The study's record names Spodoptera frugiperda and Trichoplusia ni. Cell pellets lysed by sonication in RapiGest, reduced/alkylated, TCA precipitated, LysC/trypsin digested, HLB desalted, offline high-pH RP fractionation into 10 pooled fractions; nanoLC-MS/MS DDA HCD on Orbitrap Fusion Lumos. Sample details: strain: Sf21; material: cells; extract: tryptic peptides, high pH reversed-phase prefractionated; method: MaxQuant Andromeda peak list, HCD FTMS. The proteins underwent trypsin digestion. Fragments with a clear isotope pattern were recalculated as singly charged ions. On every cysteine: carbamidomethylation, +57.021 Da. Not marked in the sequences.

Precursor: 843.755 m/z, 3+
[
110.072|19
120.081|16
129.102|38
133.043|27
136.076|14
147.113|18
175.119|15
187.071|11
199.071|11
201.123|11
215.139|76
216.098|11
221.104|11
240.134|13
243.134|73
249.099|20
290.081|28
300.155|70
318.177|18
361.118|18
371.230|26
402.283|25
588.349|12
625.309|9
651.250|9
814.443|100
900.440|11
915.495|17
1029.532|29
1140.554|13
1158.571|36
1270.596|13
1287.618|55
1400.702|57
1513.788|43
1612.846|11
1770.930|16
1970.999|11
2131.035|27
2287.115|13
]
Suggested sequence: IEGVCEAGTVLLEENTPEADRVK
Estimated confidence: near certain
Also possible: none
Molecular formula: C106H177N29O40S
Monoisotopic mass: 2528.2428 Da
Explained intensity: 84%
Bonds covered: 16 of 22
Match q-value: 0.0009
Measured neutral mass: 2528.243 Da
Residues whose order the peaks leave open: I1-E2, E6-A7, G8-T9, P17-E18, A19-D20, R21-V22
Fragment assignments: 129.102 is y1-H2O; 133.043 is C(cam) immonium; 147.113 is y1; 187.071 is internal EG; 201.123 is internal TV; 215.139 is a2; 216.098 is internal NT; 243.134 is b2; 290.081 is internal CE; 300.155 is b3; 361.118 is internal CEA; 371.230 is internal GTVL; 402.283 is y3; 588.349 is y5; 814.443 is y7; 915.495 is y8; 1029.532 is y9; 1140.554 is y10-H2O; 1158.571 is y10; 1270.596 is y11-NH3; 1287.618 is y11; 1400.702 is y12; 1513.788 is y13; 1612.846 is y14; 1770.930 is y16; 1970.999 is y18; 2131.035 is y19; 2287.115 is y21